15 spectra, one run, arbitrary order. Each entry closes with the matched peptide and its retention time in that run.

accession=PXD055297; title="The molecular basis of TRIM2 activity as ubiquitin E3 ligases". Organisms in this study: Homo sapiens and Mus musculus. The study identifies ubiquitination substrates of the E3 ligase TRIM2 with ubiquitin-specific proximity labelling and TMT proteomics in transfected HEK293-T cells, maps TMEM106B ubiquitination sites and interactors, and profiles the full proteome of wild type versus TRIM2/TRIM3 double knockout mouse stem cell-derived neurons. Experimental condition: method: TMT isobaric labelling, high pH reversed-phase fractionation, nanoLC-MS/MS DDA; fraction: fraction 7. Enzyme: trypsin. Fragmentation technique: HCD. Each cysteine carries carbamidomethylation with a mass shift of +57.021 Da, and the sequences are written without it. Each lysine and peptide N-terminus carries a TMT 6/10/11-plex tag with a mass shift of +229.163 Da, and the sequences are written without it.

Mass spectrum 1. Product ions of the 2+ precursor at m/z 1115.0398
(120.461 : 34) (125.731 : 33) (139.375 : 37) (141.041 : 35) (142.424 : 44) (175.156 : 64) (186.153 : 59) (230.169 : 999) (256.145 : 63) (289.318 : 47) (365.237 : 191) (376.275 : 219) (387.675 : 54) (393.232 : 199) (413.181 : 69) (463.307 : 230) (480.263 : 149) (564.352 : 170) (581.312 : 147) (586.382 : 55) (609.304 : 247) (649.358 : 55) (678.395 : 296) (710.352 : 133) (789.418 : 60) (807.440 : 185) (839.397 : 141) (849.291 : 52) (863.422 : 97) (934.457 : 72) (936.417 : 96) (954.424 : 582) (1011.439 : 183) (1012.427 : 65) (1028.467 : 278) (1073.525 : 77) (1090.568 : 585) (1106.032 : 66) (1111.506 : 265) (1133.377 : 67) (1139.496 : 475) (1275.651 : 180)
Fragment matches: 376.275 = y1, 463.307 = y2, 564.352 = y3, 678.395 = y4, 807.440 = y5, 1090.568 = y7, 1275.651 = y9, 393.232 = b1, 480.263 = b2, 609.304 = b3, 710.352 = b4, 839.397 = b5, 954.424 = b6, 1011.439 = b7, 1139.496 = b8, 789.418 = y5-H2O, 936.417 = b6-H2O, 365.237 = a1, 581.312 = a3, 1111.506 = a8, 1106.032 = p-H2O²⁺, 413.181 = internal PWE, 230.169 = whole tag
Ranked matches:
- YSETEDGQPWENTSK - 99%
Eluted at 48.6 min

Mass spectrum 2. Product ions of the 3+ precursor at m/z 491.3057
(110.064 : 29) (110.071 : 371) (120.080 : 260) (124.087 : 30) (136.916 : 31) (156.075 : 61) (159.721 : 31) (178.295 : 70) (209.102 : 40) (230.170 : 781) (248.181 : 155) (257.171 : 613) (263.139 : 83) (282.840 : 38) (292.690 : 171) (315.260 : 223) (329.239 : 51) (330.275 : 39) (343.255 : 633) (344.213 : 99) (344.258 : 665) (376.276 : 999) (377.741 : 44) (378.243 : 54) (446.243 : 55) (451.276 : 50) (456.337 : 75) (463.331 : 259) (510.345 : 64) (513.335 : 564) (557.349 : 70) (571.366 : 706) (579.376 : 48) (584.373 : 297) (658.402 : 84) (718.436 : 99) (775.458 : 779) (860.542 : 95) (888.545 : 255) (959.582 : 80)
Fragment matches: 376.276 = y1, 513.335 = y2, 257.171 = y2²⁺, 584.373 = y3, 292.690 = y3²⁺, 377.741 = y5²⁺, 451.276 = y6²⁺, 343.255 = b1, 456.337 = b2, 571.366 = b3, 718.436 = b4, 775.458 = b5, 888.545 = b6, 959.582 = b7, 315.260 = a1, 860.542 = a6, 209.102 = internal AH, 110.071 = imm H, 120.080 = imm F, 230.170 = whole tag
Ranked matches:
- IIDFGLAHK - 90%
- LIDFGIAHK - 10%
Leucine and isoleucine cannot be told apart here.
Eluted at 73.6 min

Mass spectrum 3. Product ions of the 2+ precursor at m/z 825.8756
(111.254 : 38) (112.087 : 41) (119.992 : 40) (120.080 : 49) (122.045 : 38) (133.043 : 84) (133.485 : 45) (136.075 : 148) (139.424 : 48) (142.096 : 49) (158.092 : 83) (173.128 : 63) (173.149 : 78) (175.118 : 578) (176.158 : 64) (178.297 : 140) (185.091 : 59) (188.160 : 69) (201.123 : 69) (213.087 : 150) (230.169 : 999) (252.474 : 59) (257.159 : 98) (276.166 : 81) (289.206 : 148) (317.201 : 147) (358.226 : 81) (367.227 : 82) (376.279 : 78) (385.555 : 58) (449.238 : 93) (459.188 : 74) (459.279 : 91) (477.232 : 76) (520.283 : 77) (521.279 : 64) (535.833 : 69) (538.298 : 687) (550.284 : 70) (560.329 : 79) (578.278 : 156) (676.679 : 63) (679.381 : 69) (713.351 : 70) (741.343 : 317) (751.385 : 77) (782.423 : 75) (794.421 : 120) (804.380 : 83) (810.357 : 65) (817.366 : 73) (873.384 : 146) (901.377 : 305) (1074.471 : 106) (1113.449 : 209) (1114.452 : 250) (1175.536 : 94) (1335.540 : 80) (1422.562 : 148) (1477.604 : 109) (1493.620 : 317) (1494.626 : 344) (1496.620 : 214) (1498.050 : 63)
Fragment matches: 175.118 = y1, 538.298 = y4, 317.201 = b1, 477.232 = b2, 578.278 = b3, 741.343 = b4, 901.377 = b5, 1113.449 = b7, 158.092 = y1-NH3, 257.159 = y2-NH3, 520.283 = y4-H2O, 289.206 = a1, 449.238 = a2, 550.284 = a3, 713.351 = a4, 873.384 = a5, 817.366 = p-NH3²⁺, 112.087 = imm R-NH3, 133.043 = imm C(cam), 136.075 = imm Y, 230.169 = whole tag, 1114.452 = b7 M+1
Ranked matches:
- SCTYCPDYTVR - 99%
Eluted at 38.2 min

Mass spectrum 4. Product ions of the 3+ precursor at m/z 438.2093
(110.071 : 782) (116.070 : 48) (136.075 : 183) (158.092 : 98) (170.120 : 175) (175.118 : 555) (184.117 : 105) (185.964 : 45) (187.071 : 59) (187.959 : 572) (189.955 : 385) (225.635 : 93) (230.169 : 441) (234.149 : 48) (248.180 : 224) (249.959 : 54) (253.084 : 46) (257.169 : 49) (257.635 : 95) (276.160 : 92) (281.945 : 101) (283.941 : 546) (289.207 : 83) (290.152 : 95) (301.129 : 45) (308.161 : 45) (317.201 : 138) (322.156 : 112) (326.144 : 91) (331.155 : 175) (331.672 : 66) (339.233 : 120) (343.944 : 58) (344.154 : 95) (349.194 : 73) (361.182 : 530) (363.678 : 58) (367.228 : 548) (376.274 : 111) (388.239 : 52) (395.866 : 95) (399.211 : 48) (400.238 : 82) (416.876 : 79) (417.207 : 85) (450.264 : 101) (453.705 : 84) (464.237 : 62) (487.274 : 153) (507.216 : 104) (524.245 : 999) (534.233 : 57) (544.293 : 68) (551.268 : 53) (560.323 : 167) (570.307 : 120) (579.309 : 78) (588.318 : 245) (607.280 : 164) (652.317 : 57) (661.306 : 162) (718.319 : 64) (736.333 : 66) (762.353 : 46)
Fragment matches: 175.118 = y1, 361.182 = y3, 524.245 = y4, 661.306 = y5, 331.155 = y5²⁺, 762.353 = y6, 317.201 = b1, 464.237 = b2, 551.268 = b3, 652.317 = b4, 158.092 = y1-NH3, 344.154 = y3-NH3, 507.216 = y4-NH3, 400.238 = b2-CH4SO, 588.318 = b4-CH4SO, 289.207 = a1, 416.876 = p-CH4SO³⁺, 187.071 = internal GE, 301.129 = internal HY, 326.144 = internal STH, 110.071 = imm H, 136.075 = imm Y, 230.169 = whole tag, 417.207 = p-CH4SO³⁺ M+1
Ranked matches:
- SM(ox)STHYGER - 99%
Eluted at 14.3 min

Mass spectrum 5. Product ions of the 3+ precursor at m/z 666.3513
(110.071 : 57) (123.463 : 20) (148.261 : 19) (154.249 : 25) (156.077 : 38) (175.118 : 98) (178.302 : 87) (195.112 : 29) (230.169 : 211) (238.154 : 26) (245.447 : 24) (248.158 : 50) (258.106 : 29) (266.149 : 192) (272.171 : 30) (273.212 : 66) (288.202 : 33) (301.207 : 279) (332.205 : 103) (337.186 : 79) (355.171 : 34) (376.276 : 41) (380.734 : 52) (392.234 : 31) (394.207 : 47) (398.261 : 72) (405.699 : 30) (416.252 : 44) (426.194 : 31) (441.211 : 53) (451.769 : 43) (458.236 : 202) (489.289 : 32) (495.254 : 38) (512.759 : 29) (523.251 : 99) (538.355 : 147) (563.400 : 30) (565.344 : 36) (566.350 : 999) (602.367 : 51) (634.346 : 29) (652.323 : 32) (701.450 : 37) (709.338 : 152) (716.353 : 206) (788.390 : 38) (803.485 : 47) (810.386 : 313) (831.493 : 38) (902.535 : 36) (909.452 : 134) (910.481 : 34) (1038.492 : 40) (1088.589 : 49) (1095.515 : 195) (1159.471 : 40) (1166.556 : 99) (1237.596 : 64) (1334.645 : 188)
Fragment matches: 175.118 = y1, 458.236 = y4, 652.323 = y6, 709.338 = y7, 355.171 = y7²⁺, 810.386 = y8, 405.699 = y8²⁺, 909.452 = y9, 1038.492 = y10, 1095.515 = y11, 1166.556 = y12, 1237.596 = y13, 1334.645 = y14, 716.353 = y15²⁺, 301.207 = b1, 398.261 = b2, 566.350 = b4, 831.493 = b7, 902.535 = b8, 1088.589 = b10, 441.211 = y4-NH3, 273.212 = a1, 538.355 = a4, 195.112 = internal PP, 258.106 = internal AGE, 266.149 = internal PPA, 337.186 = internal APPA, 394.207 = internal PPAAG, 523.251 = internal PPAAGE, 110.071 = imm H, 230.169 = whole tag
Ranked matches:
- APPAPPAAGEVTGGHPGER - 99%
Eluted at 33.8 min

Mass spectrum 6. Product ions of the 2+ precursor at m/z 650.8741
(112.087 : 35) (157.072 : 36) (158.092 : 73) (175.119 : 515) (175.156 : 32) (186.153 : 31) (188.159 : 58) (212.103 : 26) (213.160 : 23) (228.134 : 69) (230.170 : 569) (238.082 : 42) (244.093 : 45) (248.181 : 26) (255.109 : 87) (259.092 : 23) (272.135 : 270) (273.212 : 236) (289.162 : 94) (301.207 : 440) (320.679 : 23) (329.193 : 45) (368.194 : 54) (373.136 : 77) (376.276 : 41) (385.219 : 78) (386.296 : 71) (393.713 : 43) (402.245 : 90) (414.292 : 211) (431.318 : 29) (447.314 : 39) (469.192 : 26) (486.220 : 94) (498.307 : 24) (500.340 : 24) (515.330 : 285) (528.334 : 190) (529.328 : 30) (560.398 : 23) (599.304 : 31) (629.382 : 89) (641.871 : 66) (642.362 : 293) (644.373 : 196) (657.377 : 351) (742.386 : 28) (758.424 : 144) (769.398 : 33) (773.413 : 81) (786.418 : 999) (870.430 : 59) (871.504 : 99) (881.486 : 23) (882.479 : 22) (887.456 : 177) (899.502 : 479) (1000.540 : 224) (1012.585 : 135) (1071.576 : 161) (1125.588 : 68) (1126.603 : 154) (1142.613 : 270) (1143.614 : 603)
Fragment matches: 175.119 = y1, 289.162 = y2, 402.245 = y3, 515.330 = y4, 644.373 = y5, 773.413 = y6, 887.456 = y7, 1000.540 = y8, 301.207 = b1, 414.292 = b2, 528.334 = b3, 657.377 = b4, 786.418 = b5, 899.502 = b6, 1012.585 = b7, 158.092 = y1-NH3, 272.135 = y2-NH3, 385.219 = y3-NH3, 498.307 = y4-NH3, 870.430 = y7-NH3, 769.398 = b5-NH3, 881.486 = b6-H2O, 882.479 = b6-NH3, 273.212 = a1, 386.296 = a2, 500.340 = a3, 629.382 = a4, 758.424 = a5, 871.504 = a6, 641.871 = p-H2O²⁺, 642.362 = p-NH3²⁺, 228.134 = internal LN, 244.093 = internal NE, 259.092 = internal EE, 373.136 = internal NEE, 486.220 = internal LNEE, 112.087 = imm R-NH3, 230.170 = whole tag
Ranked matches:
- ALNEEIINR - 99%
Eluted at 47.4 min

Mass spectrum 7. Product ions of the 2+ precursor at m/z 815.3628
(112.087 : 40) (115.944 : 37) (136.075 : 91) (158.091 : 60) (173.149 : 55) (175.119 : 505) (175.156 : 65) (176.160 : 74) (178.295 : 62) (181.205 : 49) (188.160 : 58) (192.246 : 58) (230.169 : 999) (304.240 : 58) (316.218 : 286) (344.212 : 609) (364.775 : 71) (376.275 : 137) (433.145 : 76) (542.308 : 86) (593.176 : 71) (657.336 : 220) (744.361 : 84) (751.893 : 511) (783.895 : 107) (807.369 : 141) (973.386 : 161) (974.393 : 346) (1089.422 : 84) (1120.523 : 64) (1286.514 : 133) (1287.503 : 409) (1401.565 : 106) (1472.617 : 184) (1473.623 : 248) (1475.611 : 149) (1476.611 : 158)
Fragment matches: 175.119 = y1, 973.386 = y7, 1286.514 = y10, 344.212 = b1, 542.308 = b3, 657.336 = b4, 744.361 = b5, 158.091 = y1-NH3, 433.145 = y3-NH3, 593.176 = y4-NH3, 316.218 = a1, 112.087 = imm R-NH3, 136.075 = imm Y, 230.169 = whole tag
Ranked matches:
- NPTDSLYCCDR - 99%
Eluted at 37.9 min

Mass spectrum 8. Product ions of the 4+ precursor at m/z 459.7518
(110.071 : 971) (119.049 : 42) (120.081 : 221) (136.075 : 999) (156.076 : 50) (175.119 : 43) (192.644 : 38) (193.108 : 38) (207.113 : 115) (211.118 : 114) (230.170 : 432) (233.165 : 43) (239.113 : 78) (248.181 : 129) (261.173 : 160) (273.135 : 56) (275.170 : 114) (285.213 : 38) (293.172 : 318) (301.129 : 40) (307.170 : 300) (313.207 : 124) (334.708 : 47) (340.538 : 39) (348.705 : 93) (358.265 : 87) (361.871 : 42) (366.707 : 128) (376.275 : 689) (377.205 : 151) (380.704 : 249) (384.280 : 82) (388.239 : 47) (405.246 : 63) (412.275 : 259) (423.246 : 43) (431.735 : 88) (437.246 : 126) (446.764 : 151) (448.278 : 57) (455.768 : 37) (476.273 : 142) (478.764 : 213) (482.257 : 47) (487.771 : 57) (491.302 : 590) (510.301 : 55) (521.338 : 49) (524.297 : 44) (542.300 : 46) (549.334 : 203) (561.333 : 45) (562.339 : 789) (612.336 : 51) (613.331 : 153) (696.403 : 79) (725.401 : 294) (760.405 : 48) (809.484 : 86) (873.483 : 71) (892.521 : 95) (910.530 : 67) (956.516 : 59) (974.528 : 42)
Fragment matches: 376.275 = y1, 491.302 = y2, 562.339 = y3, 725.401 = y4, 431.735 = y5²⁺, 482.257 = y6²⁺, 612.336 = y8²⁺, 377.205 = b1, 476.273 = b2, 613.331 = b3, 307.170 = b3²⁺, 760.405 = b4, 380.704 = b4²⁺, 873.483 = b5, 437.246 = b5²⁺, 974.528 = b6, 487.771 = b6²⁺, 358.265 = y1-H2O, 412.275 = b2-CH4SO, 549.334 = b3-CH4SO, 696.403 = b4-CH4SO, 809.484 = b5-CH4SO, 910.530 = b6-CH4SO, 956.516 = b6-H2O, 478.764 = b6-H2O²⁺, 448.278 = a2, 211.118 = internal TH-CO, 239.113 = internal TH, 273.135 = internal HY-CO, 301.129 = internal HY, 110.071 = imm H, 120.081 = imm F, 136.075 = imm Y, 230.170 = whole tag
Ranked matches:
- M(ox)VHFLTHYADK - 99%
Eluted at 47.0 min

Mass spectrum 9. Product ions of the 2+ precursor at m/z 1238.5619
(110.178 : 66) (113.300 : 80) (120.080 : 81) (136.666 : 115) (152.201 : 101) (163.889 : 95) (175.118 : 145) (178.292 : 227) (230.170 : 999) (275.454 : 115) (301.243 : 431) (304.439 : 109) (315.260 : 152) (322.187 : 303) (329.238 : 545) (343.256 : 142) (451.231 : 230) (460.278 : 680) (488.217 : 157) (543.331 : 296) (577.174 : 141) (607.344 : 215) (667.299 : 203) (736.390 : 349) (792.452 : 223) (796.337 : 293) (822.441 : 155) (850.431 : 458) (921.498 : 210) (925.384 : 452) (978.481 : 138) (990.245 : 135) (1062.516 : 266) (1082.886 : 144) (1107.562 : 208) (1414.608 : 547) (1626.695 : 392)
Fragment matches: 175.118 = y1, 322.187 = y2, 451.231 = y3, 667.299 = y5, 796.337 = y6, 925.384 = y7, 1414.608 = y11, 1626.695 = y13, 329.238 = b1, 460.278 = b2, 607.344 = b3, 736.390 = b4, 850.431 = b5, 1062.516 = b7, 301.243 = a1, 822.441 = a5, 120.080 = imm F, 230.170 = whole tag
Ranked matches:
- VMFENPDFQVDEESEEFR - 99%
Eluted at 83.1 min

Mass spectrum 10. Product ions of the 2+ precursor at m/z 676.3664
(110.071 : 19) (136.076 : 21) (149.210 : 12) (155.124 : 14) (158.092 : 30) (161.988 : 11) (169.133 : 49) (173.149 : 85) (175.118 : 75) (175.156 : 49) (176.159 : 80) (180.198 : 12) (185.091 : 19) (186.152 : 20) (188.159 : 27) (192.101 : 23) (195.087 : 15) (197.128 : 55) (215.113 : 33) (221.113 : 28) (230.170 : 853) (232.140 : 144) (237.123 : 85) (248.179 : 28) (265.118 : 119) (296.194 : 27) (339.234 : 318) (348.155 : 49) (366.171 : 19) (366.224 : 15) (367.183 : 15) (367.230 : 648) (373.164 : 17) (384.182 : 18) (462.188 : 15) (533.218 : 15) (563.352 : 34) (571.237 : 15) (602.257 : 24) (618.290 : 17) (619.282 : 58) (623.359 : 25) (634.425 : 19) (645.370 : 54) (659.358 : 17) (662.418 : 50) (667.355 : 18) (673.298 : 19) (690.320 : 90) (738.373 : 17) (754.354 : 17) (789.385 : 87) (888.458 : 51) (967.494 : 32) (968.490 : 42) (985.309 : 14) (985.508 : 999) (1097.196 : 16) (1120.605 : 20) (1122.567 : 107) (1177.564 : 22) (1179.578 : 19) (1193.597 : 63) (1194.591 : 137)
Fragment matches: 175.118 = y1, 232.140 = y2, 619.282 = y7, 690.320 = y8, 789.385 = y9, 888.458 = y10, 985.508 = y11, 367.230 = b1, 563.352 = b3, 662.418 = b4, 1120.605 = b10, 158.092 = y1-NH3, 215.113 = y2-NH3, 602.257 = y7-NH3, 673.298 = y8-NH3, 967.494 = y11-H2O, 968.490 = y11-NH3, 339.234 = a1, 634.425 = a4, 667.355 = p-H2O²⁺, 169.133 = internal PV-CO, 197.128 = internal PV, 110.071 = imm H, 230.170 = whole tag
Ranked matches:
- HPVVAGGSGEGR - 99%
Eluted at 16.3 min

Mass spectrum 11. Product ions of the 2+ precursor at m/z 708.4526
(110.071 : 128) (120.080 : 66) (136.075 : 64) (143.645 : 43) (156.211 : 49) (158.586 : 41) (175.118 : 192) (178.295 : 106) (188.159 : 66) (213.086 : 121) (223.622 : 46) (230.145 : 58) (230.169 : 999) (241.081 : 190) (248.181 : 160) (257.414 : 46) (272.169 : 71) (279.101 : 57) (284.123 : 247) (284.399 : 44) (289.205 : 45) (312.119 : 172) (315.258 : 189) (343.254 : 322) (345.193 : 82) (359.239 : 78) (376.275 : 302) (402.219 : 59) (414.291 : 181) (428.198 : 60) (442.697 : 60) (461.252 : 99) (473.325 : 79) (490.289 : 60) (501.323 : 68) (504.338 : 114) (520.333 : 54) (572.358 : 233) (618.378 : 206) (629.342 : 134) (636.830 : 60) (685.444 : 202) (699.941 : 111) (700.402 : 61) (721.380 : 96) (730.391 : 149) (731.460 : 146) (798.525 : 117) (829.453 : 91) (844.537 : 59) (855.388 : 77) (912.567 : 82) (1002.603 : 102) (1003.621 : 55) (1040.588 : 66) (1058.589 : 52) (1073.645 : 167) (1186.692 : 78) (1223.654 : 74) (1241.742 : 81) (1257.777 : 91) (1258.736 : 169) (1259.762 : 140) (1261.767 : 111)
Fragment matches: 376.275 = y1, 504.338 = y2, 618.378 = y3, 731.460 = y4, 844.537 = y5, 1002.603 = y7, 1073.645 = y8, 343.254 = b1, 414.291 = b2, 501.323 = b3, 572.358 = b4, 685.444 = b5, 798.525 = b6, 912.567 = b7, 315.258 = a1, 473.325 = a3, 699.941 = p-NH3²⁺, 230.169 = whole tag
Ranked matches:
- LASALLNQK - 99%
Eluted at 67.8 min

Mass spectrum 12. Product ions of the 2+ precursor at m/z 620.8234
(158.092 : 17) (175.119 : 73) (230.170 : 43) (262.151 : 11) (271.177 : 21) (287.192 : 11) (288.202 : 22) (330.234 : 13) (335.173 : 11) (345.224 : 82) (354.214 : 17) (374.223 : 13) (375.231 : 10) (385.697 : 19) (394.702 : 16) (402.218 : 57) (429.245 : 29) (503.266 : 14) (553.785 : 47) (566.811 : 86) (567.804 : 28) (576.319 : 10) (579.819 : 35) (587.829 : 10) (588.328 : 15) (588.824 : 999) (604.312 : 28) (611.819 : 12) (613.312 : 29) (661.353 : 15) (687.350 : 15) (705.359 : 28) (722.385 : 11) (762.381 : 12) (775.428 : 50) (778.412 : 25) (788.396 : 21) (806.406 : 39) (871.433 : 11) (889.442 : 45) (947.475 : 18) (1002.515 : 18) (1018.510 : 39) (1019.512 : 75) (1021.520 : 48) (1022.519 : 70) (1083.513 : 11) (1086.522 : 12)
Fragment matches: 175.119 = y1, 288.202 = y2, 287.192 = b1, 402.218 = b2, 503.266 = b3, 604.312 = b4, 705.359 = b5, 806.406 = b6, 158.092 = y1-NH3, 271.177 = y2-NH3, 775.428 = y7-CH4SO, 687.350 = b5-H2O, 788.396 = b6-H2O, 889.442 = b7-CH4SO, 374.223 = a2, 576.319 = a4, 778.412 = a6, 588.824 = p-CH4SO²⁺, 611.819 = p-H2O²⁺, 230.170 = whole tag
Ranked matches:
- GDTTTTM(ox)LR - 99%
Eluted at 21.8 min

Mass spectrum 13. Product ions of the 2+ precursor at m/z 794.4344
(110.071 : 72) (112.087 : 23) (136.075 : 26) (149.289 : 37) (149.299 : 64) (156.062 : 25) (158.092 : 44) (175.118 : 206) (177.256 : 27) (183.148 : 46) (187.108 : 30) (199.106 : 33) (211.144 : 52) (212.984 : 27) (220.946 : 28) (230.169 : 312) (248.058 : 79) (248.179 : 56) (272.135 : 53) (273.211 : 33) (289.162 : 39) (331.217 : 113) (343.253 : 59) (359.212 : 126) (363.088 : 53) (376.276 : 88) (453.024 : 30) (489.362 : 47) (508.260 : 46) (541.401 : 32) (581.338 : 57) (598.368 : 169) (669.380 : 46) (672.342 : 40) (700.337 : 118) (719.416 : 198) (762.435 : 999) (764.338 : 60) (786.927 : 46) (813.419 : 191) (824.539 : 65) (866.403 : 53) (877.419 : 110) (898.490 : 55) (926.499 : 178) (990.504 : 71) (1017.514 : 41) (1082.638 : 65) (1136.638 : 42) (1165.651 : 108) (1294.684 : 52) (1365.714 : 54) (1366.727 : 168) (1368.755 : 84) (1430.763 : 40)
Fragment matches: 175.118 = y1, 289.162 = y2, 598.368 = y5, 824.539 = y7, 1082.638 = y9, 359.212 = b1, 764.338 = b4, 877.419 = b5, 990.504 = b6, 158.092 = y1-NH3, 272.135 = y2-NH3, 581.338 = y5-NH3, 700.337 = b4-CH4SO, 813.419 = b5-CH4SO, 926.499 = b6-CH4SO, 1136.638 = b8-CH4SO, 331.217 = a1, 762.435 = p-CH4SO²⁺, 112.087 = imm R-NH3, 230.169 = whole tag
Ranked matches:
- EM(ox)EELIPLVNR - 99%
Eluted at 65.9 min

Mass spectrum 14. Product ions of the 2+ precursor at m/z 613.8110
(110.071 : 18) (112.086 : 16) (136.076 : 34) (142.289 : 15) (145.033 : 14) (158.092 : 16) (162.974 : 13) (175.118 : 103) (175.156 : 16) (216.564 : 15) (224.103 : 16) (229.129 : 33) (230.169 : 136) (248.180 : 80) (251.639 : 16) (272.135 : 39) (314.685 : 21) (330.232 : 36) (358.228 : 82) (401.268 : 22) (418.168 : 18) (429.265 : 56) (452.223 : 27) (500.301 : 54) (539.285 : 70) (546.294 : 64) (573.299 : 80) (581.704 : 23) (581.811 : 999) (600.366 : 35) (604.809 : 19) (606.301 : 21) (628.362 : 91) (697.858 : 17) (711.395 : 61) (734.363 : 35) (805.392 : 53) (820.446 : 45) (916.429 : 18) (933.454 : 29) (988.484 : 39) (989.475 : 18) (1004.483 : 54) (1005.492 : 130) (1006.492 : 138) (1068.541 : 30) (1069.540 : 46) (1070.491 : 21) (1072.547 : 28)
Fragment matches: 175.118 = y1, 452.223 = y3, 358.228 = b1, 429.265 = b2, 500.301 = b3, 628.362 = b4, 158.092 = y1-NH3, 272.135 = y2-NH3, 805.392 = y7-CH4SO, 711.395 = b5-CH4SO, 330.232 = a1, 401.268 = a2, 600.366 = a4, 581.811 = p-CH4SO²⁺, 604.809 = p-H2O²⁺, 112.086 = imm R-NH3, 136.076 = imm Y, 230.169 = whole tag
Ranked matches:
- QAAQM(ox)YNR - 99%
Eluted at 15.6 min

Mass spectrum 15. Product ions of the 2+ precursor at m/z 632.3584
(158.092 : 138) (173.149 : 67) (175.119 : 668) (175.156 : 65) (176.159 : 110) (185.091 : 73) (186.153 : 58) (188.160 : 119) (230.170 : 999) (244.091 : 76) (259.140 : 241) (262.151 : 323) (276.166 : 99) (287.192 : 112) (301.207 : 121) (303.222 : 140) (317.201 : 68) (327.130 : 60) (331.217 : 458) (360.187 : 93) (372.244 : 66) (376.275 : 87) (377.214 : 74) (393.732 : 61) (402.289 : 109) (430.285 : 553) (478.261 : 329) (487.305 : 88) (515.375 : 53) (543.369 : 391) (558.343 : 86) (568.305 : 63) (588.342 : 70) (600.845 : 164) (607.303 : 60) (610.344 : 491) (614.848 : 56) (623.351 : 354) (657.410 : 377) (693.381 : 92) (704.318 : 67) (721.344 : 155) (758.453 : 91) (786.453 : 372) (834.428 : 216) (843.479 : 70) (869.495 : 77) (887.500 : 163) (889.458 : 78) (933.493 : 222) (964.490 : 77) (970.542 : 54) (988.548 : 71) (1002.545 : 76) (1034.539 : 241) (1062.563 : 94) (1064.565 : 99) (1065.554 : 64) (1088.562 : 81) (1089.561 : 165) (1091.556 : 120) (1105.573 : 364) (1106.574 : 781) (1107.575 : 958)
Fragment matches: 175.119 = y1, 276.166 = y2, 377.214 = y3, 478.261 = y4, 607.303 = y5, 721.344 = y6, 834.428 = y7, 933.493 = y8, 331.217 = b1, 430.285 = b2, 543.369 = b3, 657.410 = b4, 786.453 = b5, 887.500 = b6, 988.548 = b7, 158.092 = y1-NH3, 259.140 = y2-NH3, 360.187 = y3-NH3, 704.318 = y6-NH3, 869.495 = b6-H2O, 970.542 = b7-H2O, 303.222 = a1, 402.289 = a2, 515.375 = a3, 758.453 = a5, 623.351 = p-H2O²⁺, 244.091 = internal NE, 230.170 = whole tag
Ranked matches:
- TVINETTTR - 99%
Eluted at 27.3 min